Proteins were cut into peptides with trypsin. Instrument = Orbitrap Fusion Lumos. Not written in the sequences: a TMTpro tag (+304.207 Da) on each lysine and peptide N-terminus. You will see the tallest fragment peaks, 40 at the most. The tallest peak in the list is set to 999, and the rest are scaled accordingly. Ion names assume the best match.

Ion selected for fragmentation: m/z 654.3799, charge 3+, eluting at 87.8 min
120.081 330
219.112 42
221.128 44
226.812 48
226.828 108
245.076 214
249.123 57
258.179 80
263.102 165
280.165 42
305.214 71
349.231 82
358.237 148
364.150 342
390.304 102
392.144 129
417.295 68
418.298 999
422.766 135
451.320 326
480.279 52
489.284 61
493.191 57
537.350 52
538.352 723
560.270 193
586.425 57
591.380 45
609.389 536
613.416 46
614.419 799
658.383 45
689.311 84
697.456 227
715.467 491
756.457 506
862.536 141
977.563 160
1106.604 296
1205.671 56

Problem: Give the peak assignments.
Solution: y1 +K (451.320); y2 +S (538.352); y3 +A (609.389); y4 +F (756.457); b1 +I (418.298); b3 +PV (614.419); b4 +T (715.467); b5 +F (862.536); b6 +D (977.563); b7 +E (1106.604); b8 +V (1205.671); y3-H2O (591.380); b4-H2O (697.456); a1 (390.304); a3 (586.425); int FA (219.112); int TF-CO (221.128); int DE (245.076); int TF (249.123); int FD (263.102); int TFD (364.150); int FDE (392.144); int TFDE (493.191); int PVTFD (560.270); int PVTFDE (689.311); immonium F (120.081); whole tag (305.214)

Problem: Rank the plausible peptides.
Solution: IPVTFDEVFASK (secure, 99%)